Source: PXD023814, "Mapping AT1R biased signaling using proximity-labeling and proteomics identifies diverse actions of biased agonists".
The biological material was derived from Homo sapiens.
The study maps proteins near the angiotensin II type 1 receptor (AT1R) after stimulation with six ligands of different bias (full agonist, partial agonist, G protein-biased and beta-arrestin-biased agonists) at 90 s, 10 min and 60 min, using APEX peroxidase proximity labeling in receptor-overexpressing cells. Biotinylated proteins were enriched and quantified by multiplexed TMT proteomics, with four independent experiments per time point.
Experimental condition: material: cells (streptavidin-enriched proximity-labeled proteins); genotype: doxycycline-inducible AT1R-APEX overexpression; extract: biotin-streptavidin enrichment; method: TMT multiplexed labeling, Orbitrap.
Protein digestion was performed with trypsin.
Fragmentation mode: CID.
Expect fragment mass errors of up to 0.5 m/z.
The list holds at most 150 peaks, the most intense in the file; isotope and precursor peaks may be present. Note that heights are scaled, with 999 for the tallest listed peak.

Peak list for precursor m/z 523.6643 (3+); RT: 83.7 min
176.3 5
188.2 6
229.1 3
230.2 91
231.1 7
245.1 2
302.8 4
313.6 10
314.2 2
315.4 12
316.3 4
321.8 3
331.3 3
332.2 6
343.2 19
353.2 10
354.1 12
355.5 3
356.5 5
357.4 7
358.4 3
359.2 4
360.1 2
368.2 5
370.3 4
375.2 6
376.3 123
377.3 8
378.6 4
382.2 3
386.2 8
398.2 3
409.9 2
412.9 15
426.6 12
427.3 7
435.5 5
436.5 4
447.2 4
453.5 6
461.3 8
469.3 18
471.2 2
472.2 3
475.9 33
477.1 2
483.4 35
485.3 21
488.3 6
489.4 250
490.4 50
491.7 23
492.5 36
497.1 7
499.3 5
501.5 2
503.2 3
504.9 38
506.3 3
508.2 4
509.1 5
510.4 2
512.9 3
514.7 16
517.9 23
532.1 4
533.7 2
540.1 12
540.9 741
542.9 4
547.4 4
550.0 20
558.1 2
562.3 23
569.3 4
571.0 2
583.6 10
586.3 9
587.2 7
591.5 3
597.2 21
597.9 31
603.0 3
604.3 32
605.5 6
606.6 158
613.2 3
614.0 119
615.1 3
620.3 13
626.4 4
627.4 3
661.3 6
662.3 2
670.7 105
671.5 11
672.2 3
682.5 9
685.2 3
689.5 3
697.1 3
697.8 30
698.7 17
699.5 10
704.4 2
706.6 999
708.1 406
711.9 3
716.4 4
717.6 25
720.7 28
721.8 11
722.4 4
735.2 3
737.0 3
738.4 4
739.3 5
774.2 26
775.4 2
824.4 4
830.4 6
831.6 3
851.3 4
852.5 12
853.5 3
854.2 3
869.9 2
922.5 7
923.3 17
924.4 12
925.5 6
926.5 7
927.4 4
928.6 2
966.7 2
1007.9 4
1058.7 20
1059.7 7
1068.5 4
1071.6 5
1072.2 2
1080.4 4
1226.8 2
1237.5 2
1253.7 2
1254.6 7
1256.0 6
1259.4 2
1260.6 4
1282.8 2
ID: (tmt)-LFGGLILDIK(tmt) and a sodium ion in place of a proton (+21.982 Da), position not fixed by the fragments
Match probability: 25%
Also possible: (tmt)-IFGGLILDIK(tmt) and a sodium ion in place of a proton (+21.982 Da), position not fixed by the fragments, probability 10%
Mass alone cannot separate the I and L versions.
Neutral mass: 1567.971 Da
Interpreted peaks (best match): y1+ (376.3), y1+ iso1 (377.3), y6++ (483.4), y2+ (489.4), prec-H2O+++ (517.9), b4+ (604.3), b4+ iso1 (605.5), y9++ (614.0), b5+ (717.6)